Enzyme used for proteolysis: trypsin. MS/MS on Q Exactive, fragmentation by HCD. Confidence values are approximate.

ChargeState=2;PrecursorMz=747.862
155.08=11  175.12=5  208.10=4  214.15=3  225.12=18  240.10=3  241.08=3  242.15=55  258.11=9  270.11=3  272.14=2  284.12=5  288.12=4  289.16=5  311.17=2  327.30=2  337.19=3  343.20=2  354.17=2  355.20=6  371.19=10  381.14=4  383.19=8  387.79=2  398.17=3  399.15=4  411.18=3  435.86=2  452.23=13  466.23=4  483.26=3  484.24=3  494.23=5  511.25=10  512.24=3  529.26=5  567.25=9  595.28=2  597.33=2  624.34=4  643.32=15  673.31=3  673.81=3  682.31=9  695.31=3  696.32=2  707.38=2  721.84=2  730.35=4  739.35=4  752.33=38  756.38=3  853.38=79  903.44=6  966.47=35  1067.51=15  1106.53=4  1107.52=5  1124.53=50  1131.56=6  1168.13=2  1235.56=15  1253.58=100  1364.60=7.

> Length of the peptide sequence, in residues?
13 residues.

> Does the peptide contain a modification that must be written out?
No, there is none to report.

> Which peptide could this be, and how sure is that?
LQEGTITGQDYNR
ID confidence: 99%

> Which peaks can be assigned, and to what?
y1 +R: 175.12
y2 +N: 289.16
y3 +Y: 452.23
y4 +D: 567.25
y5 +Q: 695.31
y6 +G: 752.33
y7 +T: 853.38
y8 +I: 966.47
y9 +T: 1067.51
y10 +G: 1124.53
y11 +E: 1253.58
b2 +LQ: 242.15
b3 +E: 371.19
b5 +GT: 529.26
y2-NH3: 272.14
y10-H2O: 1106.53
y11-H2O: 1235.56
y12-NH3: 1364.60
y12-H2O(2+): 682.31
b2-NH3: 225.12
b3-NH3: 354.17
b4-NH3: 411.18
b5-H2O: 511.25
b5-NH3: 512.24
b6-H2O: 624.34
a2: 214.15
a3: 343.20
precursor-NH3(2+): 739.35
QE-H2O internal: 240.10
QE internal: 258.11
EGT-H2O internal: 270.11
EGT internal: 288.12